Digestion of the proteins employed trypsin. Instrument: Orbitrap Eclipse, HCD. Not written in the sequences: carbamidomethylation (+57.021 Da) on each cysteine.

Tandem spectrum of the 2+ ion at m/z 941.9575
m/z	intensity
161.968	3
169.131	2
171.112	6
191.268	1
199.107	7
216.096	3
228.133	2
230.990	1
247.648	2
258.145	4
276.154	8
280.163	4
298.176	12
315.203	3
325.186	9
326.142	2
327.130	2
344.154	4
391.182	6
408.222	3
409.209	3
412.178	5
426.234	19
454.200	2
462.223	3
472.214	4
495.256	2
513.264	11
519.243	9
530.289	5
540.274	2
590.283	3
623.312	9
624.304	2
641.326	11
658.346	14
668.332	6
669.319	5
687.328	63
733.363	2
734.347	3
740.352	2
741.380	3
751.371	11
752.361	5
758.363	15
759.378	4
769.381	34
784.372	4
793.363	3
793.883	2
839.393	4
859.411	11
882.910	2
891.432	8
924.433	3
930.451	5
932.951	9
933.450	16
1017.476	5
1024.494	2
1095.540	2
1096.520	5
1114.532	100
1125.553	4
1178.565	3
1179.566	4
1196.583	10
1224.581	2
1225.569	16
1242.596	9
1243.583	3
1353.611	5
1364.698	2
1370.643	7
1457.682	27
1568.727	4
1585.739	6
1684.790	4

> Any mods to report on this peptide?
Nope.

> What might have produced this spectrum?
  TPVQSQQPSATAPAGADEK (confident, 99%)

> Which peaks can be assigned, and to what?
276.154 = y2 +EK | 391.182 = y3 +D | 462.223 = y4 +A | 519.243 = y5 +G | 590.283 = y6 +A | 687.328 = y7 +P | 758.363 = y8 +A | 859.411 = y9 +T | 930.451 = y10 +A | 1017.476 = y11 +S | 1114.532 = y12 +P | 1242.596 = y13 +Q | 1370.643 = y14 +Q | 1457.682 = y15 +S | 1585.739 = y16 +Q | 793.363 = y16++ | 1684.790 = y17 +V | 891.432 = y18++ +P | 199.107 = b2 +TP | 298.176 = b3 +V | 426.234 = b4 +Q | 513.264 = b5 +S | 641.326 = b6 +Q | 769.381 = b7 +Q | 1024.494 = b10 +PSA | 1125.553 = b11 +T | 1196.583 = b12 +A | 1364.698 = b14 +PA | 258.145 = y2-H2O | 669.319 = y7-H2O | 740.352 = y8-H2O | 1096.520 = y12-H2O | 1224.581 = y13-H2O | 1225.569 = y13-NH3 | 1353.611 = y14-NH3 | 1568.727 = y16-NH3 | 784.372 = y16-H2O++ | 882.910 = y18-NH3++ | 280.163 = b3-H2O | 408.222 = b4-H2O | 409.209 = b4-NH3 | 495.256 = b5-H2O | 623.312 = b6-H2O | 624.304 = b6-NH3 | 751.371 = b7-H2O | 752.361 = b7-NH3 | 1178.565 = b12-H2O | 1179.566 = b12-NH3 | 171.112 = a2 | 932.951 = p-H2O++ | 933.450 = p-NH3++ | 216.096 = int. QS | 228.133 = int. VQ | 325.186 = int. PVQ | 326.142 = int. QSQ-H2O | 344.154 = int. QSQ | 412.178 = int. PAGAD | 472.214 = int. QSQQ | 540.274 = int. PVQSQ | 668.332 = int. PVQSQQ

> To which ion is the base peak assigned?
m/z 1114.532 is identified as y12, representing the last 12 residues (PSATAPAGADEK), charge 1+.